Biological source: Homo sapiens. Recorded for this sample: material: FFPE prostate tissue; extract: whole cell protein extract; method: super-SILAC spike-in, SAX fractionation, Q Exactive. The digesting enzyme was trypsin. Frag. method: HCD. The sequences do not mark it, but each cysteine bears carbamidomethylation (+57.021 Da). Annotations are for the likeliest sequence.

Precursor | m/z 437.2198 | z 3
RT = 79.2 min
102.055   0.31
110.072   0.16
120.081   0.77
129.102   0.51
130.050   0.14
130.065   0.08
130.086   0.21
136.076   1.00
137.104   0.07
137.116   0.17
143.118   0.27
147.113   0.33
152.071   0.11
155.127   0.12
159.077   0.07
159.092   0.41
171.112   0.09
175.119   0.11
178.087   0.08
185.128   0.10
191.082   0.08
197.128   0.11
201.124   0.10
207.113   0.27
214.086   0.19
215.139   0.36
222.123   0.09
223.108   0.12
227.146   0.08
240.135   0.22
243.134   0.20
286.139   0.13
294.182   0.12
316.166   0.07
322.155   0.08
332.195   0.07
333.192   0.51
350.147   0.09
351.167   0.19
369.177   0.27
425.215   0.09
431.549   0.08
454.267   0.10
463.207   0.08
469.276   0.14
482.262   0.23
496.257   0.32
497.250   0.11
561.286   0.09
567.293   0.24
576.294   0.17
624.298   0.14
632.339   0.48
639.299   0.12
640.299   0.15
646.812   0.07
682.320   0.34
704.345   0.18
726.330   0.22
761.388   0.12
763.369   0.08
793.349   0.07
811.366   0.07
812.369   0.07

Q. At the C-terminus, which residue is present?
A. That is lysine (K).

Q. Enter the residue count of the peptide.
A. Its length is 10 residues.

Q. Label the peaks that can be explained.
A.
| m/z | ion |
|---|---|
| 102.055 | imm. E |
| 120.081 | b2-H2O++ |
| 129.102 | y1-H2O |
| 130.086 | y1-NH3 |
| 136.076 | imm. Y |
| 147.113 | y1 |
| 159.092 | imm. W |
| 215.139 | int EL-CO |
| 240.135 | b2-NH3 |
| 243.134 | int EL |
| 316.166 | y2-NH3 |
| 333.192 | y2 |
| 369.177 | b3-NH3 |
| 482.262 | b4-NH3 |
| 496.257 | y3 |
| 567.293 | y4 |
| 682.320 | y5 |
| 726.330 | b6-NH3 |
| 793.349 | y6-H2O |
| 811.366 | y6 |
| 812.369 | y6 13C |

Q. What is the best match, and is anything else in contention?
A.
1. QKELEDAYWK (99%)

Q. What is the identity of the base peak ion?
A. mz=136.076; ion=imm. Y; description=the immonium ion of tyrosine